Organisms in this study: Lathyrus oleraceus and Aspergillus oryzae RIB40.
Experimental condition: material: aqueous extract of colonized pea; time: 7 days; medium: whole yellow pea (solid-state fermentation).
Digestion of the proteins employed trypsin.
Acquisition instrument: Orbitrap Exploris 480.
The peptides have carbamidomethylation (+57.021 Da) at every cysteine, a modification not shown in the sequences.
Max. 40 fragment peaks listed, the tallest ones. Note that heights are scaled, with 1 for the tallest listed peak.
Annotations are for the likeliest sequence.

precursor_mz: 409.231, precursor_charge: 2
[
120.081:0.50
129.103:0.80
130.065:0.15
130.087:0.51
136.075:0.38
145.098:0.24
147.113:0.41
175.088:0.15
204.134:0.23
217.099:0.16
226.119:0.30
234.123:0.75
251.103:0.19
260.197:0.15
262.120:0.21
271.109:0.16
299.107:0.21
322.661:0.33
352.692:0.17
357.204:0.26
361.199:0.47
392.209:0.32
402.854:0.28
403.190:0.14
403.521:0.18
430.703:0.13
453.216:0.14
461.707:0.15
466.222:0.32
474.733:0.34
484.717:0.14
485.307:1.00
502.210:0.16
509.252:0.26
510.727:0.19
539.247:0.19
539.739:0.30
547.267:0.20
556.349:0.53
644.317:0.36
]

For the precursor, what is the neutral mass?
816.447 Da, calculated as (m/z − 1.00728) × 2.

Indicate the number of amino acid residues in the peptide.
7 residues long.

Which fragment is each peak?
- 120.081: immonium F
- 129.103: y(1)-H2O
- 130.087: y(1)-NH3
- 147.113: y(1)
- 234.123: a(2)
- 260.197: y(2)
- 262.120: b(2)
- 485.307: y(4)
- 556.349: y(5)

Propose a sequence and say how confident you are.
NFAPQLK (0.95)

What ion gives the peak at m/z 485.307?
Ion: y(4). m/z: 485.307. Corresponds to the last 4 residues (PQLK), charge 1+.